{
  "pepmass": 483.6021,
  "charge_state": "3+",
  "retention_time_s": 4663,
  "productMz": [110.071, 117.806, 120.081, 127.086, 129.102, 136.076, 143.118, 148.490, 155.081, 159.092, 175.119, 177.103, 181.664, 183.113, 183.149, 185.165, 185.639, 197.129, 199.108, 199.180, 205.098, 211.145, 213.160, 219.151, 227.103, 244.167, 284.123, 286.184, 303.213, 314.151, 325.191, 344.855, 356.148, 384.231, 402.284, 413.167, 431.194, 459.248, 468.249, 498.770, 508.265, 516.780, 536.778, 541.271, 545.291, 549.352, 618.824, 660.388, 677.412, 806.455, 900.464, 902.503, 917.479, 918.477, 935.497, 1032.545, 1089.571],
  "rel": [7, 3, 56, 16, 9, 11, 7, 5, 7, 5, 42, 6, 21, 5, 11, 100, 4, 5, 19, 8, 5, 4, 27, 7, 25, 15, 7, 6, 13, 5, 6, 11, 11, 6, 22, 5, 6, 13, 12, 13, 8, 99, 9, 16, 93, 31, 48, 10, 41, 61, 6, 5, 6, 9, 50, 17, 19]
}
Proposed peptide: LVFGPEEQFVKR
Probability correct: 99%
Alternative assignments: none close
Mods: none | From protein: Uncharacterized protein Rv1260 (Rv1260, P9WM51) | Observed mass: 1447.784 Da
Peak labels:
120.081 immonium F
127.086 internal-GP-CO
155.081 internal-GP
175.119 y(1)
177.103 internal-FG-CO
185.165 a(2)
199.108 internal-PE-CO
205.098 internal-FG
213.160 b(2)
227.103 internal-PE
284.123 internal-GPE
286.184 y(2)-NH3
303.213 y(2)
356.148 internal-PEE
402.284 y(3)
413.167 internal-GPEE
431.194 internal-FGPE
459.248 y(7)-H2O++
468.249 y(7)++
508.265 y(8)-NH3++
516.780 y(8)++
536.778 y(9)-NH3++
545.291 y(9)++
549.352 y(4)
618.824 y(10)++
660.388 y(5)-NH3
677.412 y(5)
806.455 y(6)
917.479 y(7)-H2O
918.477 y(7)-NH3
935.497 y(7)
1032.545 y(8)
1089.571 y(9)

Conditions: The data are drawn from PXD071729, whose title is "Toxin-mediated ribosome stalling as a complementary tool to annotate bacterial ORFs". Species sampled: Mycobacterium tuberculosis H37Rv. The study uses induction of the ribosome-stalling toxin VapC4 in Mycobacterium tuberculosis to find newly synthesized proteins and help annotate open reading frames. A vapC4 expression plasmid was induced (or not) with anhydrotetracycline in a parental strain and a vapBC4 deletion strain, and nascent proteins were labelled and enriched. Digestion was done with trypsin. Mass spectrometer: Orbitrap Eclipse.